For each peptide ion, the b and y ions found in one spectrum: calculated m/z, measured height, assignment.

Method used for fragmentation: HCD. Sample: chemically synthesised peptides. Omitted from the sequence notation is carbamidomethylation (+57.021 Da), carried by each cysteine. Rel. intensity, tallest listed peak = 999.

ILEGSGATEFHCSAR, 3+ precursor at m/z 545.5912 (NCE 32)
175.119 457 y1
227.175 671 b2
315.642 86 y5 2+
333.188 243 y3
389.177 71 y6 2+
493.219 742 y4
504.222 414 y8 2+
539.740 300 y9 2+
568.251 599 y10 2+
611.767 457 y11 2+
630.278 899 y5
640.278 999 y12 2+
704.799 956 y13 2+
761.341 428 y14 2+
777.346 714 y6
906.389 642 y7
1007.436 771 y8
1078.474 143 y9
1135.495 128 y10
1222.527 86 y11

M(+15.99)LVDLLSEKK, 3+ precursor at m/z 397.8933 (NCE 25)
138.108 30 y2 2+
147.113 50 y1
246.145 170 y4 2+
261.127 90 b2
275.208 160 y2
302.687 120 y5 2+
359.229 140 y6 2+
360.195 50 b3
404.250 60 y3
416.742 210 y7 2+
466.277 410 y8 2+
475.222 190 b4
491.282 999 y4
522.819 90 y9 2+
588.306 130 b5
604.366 150 y5
717.451 60 y6
832.477 70 y7

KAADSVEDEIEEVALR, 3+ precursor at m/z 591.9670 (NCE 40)
175.119 450 y1
200.139 20 b2
229.658 20 y4 2+
271.176 160 b3
288.203 170 y2
359.240 420 y3
386.203 150 b4
408.690 10 b8 2+
458.309 500 y4
473.235 110 b5
572.304 210 b6
587.351 619 y5
701.346 150 b7
716.394 999 y6
816.373 300 b8
829.478 180 y7
945.416 300 b9
958.520 30 y8
1058.500 40 b10
1073.547 30 y9

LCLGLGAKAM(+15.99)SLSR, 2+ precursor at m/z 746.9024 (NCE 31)
175.119 219 y1
262.151 62 y2
274.122 999 b2
375.235 31 y3
387.206 156 b3
444.228 437 b4
462.267 94 y4
468.750 94 y9 2+
525.292 125 y10 2+
553.803 343 y11 2+
557.312 94 b5
609.302 94 y5
610.345 593 y12 2+
616.331 219 b12 2+
680.340 250 y6
685.370 62 b7
690.360 624 y13 2+
808.435 250 y7
879.472 187 y8
936.493 874 y9
1049.577 187 y10
1106.599 562 y11
1219.683 375 y12

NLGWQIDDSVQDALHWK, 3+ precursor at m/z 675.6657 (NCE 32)
147.113 110 y1
228.134 999 b2
285.156 340 b3
327.690 20 y5 2+
333.192 490 y2
449.233 50 y7 2+
470.251 539 y3
498.767 40 y8 2+
583.335 160 y4
599.294 60 b5
599.796 60 y10 2+
654.372 290 y5
657.310 130 y11 2+
712.378 30 b6
713.852 170 y12 2+
769.399 679 y6
777.881 110 y13 2+
827.405 20 b7
870.921 50 y14 2+
897.458 440 y7
899.431 220 y15 2+
942.432 20 b8
996.526 140 y8
1029.464 30 b9
1083.558 200 y9
1198.585 160 y10
1313.612 420 y11
1426.696 240 y12
1554.755 20 y13
1555.739 10 b14

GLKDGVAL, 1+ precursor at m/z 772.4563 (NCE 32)
171.113 60 b2
299.208 100 b3
414.235 629 b4
471.256 699 b5
570.325 999 b6
602.351 370 y6
641.362 470 b7

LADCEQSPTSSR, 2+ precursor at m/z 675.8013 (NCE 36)
175.119 210 y1
185.128 220 b2
300.155 200 b3
349.183 110 y3
450.231 40 y4
547.283 919 y5
634.315 999 y6
762.374 749 y7
891.417 579 y8
1051.447 350 y9
1166.474 470 y10
1237.511 120 y11

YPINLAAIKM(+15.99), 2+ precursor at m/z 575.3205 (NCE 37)
166.053 599 y1
261.123 500 b2
294.148 999 y2
374.207 100 b3
407.232 300 y3
478.269 260 y4
488.250 160 b4
493.789 150 y9 2+
549.307 310 y5
601.334 80 b5
662.391 130 y6
672.372 80 b6
743.409 100 b7
776.433 360 y7
856.493 10 b8
889.518 130 y8
986.570 40 y9